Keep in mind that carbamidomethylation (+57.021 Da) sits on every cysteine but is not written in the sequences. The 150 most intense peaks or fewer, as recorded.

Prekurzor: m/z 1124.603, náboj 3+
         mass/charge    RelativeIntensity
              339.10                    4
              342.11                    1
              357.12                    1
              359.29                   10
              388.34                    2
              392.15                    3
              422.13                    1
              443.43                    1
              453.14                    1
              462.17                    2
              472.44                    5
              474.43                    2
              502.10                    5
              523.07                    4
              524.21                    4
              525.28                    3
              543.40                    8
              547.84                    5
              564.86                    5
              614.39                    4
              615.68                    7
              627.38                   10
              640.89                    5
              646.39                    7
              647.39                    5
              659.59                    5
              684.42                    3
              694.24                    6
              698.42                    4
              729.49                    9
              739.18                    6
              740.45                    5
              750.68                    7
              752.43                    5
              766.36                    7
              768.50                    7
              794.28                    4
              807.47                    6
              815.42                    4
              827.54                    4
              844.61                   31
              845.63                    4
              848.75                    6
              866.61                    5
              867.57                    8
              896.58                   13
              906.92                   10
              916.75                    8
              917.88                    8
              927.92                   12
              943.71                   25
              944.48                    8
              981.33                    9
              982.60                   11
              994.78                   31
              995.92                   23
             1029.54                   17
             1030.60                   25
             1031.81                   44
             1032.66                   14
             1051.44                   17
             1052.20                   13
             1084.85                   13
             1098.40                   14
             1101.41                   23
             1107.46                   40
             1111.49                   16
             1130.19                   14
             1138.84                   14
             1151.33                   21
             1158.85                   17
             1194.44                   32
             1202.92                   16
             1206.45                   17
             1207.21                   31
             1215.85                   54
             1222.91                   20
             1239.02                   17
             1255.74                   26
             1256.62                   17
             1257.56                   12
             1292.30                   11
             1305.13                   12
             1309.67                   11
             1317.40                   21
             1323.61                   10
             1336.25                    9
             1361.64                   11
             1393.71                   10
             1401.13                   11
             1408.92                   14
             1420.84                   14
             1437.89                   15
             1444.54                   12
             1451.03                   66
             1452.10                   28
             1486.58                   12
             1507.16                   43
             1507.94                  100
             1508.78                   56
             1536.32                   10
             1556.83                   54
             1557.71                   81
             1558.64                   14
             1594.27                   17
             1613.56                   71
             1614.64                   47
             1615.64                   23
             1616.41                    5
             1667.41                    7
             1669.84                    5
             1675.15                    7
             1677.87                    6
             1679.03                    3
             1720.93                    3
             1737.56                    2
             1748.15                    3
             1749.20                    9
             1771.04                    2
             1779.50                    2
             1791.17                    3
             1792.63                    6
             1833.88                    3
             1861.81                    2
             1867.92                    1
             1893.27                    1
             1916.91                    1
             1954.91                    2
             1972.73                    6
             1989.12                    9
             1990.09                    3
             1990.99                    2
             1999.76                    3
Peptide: (+43.01)-VADNLAIQLAAVTEDKYEILQSVDDAAIVIK (fairly high)
Mods: carbamylation on the N-terminus
Calculated mass: 3370.7872 Da
Backbone bonds with an ion: 19 of 30
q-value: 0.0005
Protein match: Interleukin enhancer-binding factor 3 (ILF3, Q12906)
Location: 128-158
Species: Homo sapiens
Precursor neutral mass: 3370.787 Da
Stretches of unproven order: V1-L5, Q8-A11, T13-K16, Y17-E18
Fragment annotation:
y3 359.29
y5 543.40
y6 614.39
y7 729.49
y8 844.61
y9 943.71
y10 1030.60
y11 1158.85
y20 3+ 750.68
y26 2+ 1408.92
b6 627.38
b7 740.45
b12 1222.91
b16 2+ 848.75
b18 2+ 994.78
b19 2+ 1051.44
b20 2+ 1107.46
b27 2+ 1451.03
b28 2+ 1507.16
b29 2+ 1556.83
b30 2+ 1613.56
y8-NH3 827.54
b22-H2O 2+ 1206.45
b23-H2O 2+ 1255.74
y8 isotope 845.63

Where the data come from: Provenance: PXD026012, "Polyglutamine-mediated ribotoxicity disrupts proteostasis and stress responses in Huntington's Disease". Species in the dataset: Homo sapiens and Mus musculus. Conditions of this sample: method: CID, ion trap MS/MS peak list (MaxQuant). Digested with trypsin. Fragment masses are of low resolution, good to about 0.5 m/z.